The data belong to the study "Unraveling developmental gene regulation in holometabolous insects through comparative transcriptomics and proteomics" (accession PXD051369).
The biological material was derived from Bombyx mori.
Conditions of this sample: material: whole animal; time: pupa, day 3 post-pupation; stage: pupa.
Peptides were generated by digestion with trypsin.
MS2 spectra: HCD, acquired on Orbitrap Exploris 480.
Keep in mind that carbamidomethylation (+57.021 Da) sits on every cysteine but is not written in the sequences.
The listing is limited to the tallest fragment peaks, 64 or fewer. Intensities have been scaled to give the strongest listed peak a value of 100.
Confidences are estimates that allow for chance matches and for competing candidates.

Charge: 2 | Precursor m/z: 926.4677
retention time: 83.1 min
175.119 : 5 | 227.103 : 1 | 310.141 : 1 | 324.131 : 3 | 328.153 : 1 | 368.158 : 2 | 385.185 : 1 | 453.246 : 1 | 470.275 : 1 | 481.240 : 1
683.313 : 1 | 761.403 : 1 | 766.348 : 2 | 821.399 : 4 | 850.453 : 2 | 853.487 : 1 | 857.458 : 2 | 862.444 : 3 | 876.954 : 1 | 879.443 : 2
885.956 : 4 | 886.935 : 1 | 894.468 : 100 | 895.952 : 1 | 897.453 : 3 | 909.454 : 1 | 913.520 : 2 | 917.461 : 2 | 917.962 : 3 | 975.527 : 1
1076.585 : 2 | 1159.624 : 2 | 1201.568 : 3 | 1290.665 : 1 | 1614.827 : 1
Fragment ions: y1+ +R 175.119; y8+ 913.520; y9+ +Y 1076.585; b3+ +[Acetyl]-RGE 385.185; y10-CH4SO+ 1159.624; y11-CH4SO+ 1290.665; b3-NH3+ 368.158; b4-NH3+ 481.240; parent-CH4SO++ 894.468; parent-H2O++ 917.461; parent-NH3++ 917.962
Peptide: [Acetyl]-RGEIMM[Oxidation]YANQQLLAR, 0.25; else [Acetyl]-RGEIM[Oxidation]MYANQQLLAR, 0.15; else another sequence or form, 0.60
Too few site-determining ions to place the modification firmly.